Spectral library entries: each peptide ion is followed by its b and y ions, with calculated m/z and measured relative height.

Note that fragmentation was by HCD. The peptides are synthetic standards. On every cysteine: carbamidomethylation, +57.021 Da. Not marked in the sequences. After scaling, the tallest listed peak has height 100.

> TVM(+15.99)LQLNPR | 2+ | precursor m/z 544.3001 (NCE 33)
175.119 52 y1
201.123 76 b2
272.172 62 y2
348.159 49 b3
386.215 39 y3
444.242 43 y7(2+)
461.243 7 b4
493.776 10 y8(2+)
499.299 71 y4
589.301 8 b5
627.357 85 y5
740.441 100 y6
887.477 93 y7

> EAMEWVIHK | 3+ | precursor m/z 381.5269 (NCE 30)
142.589 2 y2(2+)
147.113 39 y1
199.132 3 y3(2+)
201.087 3 b2
248.666 7 y4(2+)
284.172 100 y2
332.127 7 b3
341.705 15 y5(2+)
397.256 48 y3
471.747 10 y7(2+)
496.324 55 y4
682.404 43 y5
811.446 26 y6

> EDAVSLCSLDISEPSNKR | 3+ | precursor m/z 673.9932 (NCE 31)
175.119 68 y1
245.077 84 b2
316.114 92 b3
409.212 33 y7(2+)
415.182 14 b4
601.342 36 y5
703.341 55 y12(2+)
759.883 24 y13(2+)
803.399 100 y14(2+)
817.416 51 y7
852.933 40 y15(2+)
888.451 67 y16(2+)
1045.527 30 y9
1245.643 25 y11

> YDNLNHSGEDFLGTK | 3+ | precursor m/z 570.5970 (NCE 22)
147.113 1 y1
279.098 29 b2
305.182 3 y3
379.167 3 b6(2+)
393.140 7 b3
418.266 2 y4
422.683 4 b7(2+)
477.232 1 y9(2+)
506.225 2 b4
515.715 3 b9(2+)
545.762 5 y10(2+)
565.334 2 y5
573.228 3 b10(2+)
602.783 19 y11(2+)
620.267 1 b5
646.763 1 b11(2+)
659.325 16 y12(2+)
680.361 4 y6
703.305 1 b12(2+)
716.347 100 y13(2+)
731.815 1 b13(2+)
757.326 1 b6
773.860 77 y14(2+)
809.404 1 y7
866.425 5 y8
953.457 5 y9
1090.516 1 y10

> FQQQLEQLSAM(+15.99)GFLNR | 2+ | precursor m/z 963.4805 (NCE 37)
175.119 59 y1
276.134 100 b2
289.162 20 y2
402.246 22 y3
404.193 42 b3
549.314 13 y4
606.336 48 y5
753.371 10 y6
774.378 7 b6
824.408 18 y7
911.440 42 y8
1024.524 24 y9
1152.583 19 y10
1281.626 19 y11
1394.710 17 y12

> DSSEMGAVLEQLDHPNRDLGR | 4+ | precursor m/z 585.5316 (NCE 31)
175.119 11 y1
203.066 19 b2
322.174 3 y8(3+)
345.224 19 y3
414.228 11 y7(2+)
419.141 7 b4
482.757 82 y8(2+)
483.911 3 y12(3+)
521.606 19 y13(3+)
540.271 18 y9(2+)
554.629 13 y14(3+)
596.813 29 y10(2+)
597.315 34 y16(3+)
640.995 10 y17(3+)
660.842 41 y11(2+)
725.363 81 y12(2+)
781.905 100 y13(2+)
827.448 4 y7
831.440 37 y14(2+)
866.958 9 y15(2+)
895.469 44 y16(2+)
960.989 15 y17(2+)
964.507 10 y8

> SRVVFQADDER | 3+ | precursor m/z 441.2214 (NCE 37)
172.108 1 b3(2+)
175.119 28 y1
221.642 1 b4(2+)
244.140 23 b2
295.176 1 b5(2+)
304.162 100 y2
343.209 28 b3
419.188 24 y3
442.277 80 b4
534.215 21 y4
589.346 31 b5
605.253 36 y5
717.404 7 b6
733.311 4 y6
880.380 1 y7

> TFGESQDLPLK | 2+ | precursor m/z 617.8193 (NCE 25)
147.113 4 y1
249.123 37 b2
260.197 2 y2
306.145 7 b3
357.250 26 y3
400.729 1 y7(2+)
435.187 6 b4
470.334 7 y4
493.761 2 y9(2+)
522.219 1 b5
567.295 12 y10(2+)
585.361 4 y5
650.278 1 b6
713.419 4 y6
765.305 2 b7
800.451 24 y7
878.389 4 b8
929.494 7 y8
975.442 1 b9
986.515 100 y9
1088.526 1 b10
1133.584 2 y10

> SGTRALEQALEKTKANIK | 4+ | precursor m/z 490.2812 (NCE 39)
145.061 26 b2
147.113 72 y1
201.608 5 b4(2+)
237.127 7 b5(2+)
246.108 3 b3
260.197 25 y2
287.190 2 y5(2+)
293.669 6 b6(2+)
337.713 5 y6(2+)
348.885 2 y9(3+)
358.190 9 b7(2+)
372.564 2 y10(3+)
374.240 15 y3
401.761 32 y7(2+)
402.210 39 b4
422.220 5 b8(2+)
445.277 47 y4
466.282 29 y8(2+)
473.247 54 b5
522.824 38 y9(2+)
558.343 100 y10(2+)
573.372 33 y5
586.331 81 b6
605.355 13 y16(3+)
622.372 8 y11(2+)
624.362 12 y17(3+)
674.420 58 y6
686.893 6 y12(2+)
715.373 74 b7
757.420 4 b14(2+)
778.954 2 y14(2+)
802.515 35 y7
843.432 11 b8
931.557 25 y8
1044.641 7 y9
1115.678 3 y10

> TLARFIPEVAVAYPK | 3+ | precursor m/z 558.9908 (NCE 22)
147.113 1 y1
215.139 11 b2
221.642 1 b4(2+)
244.166 13 y2
286.176 1 b3
289.171 4 y5(2+)
295.176 3 b5(2+)
324.689 7 y6(2+)
351.719 21 b6(2+)
374.224 12 y7(2+)
400.245 12 b7(2+)
407.229 10 y3
442.277 2 b4
464.766 23 b8(2+)
478.266 30 y4
487.271 100 y9(2+)
514.300 41 b9(2+)
543.813 1 y10(2+)
549.819 26 b10(2+)
577.334 34 y5
589.346 8 b5
599.353 7 b11(2+)
634.872 4 b12(2+)
648.372 52 y6
695.398 1 y12(2+)
702.430 66 b6
716.403 1 b13(2+)
730.917 27 y13(2+)
747.440 19 y7
787.459 1 y14(2+)
876.483 6 y8
928.525 29 b8
973.535 21 y9
1027.594 5 b9
1098.631 3 b10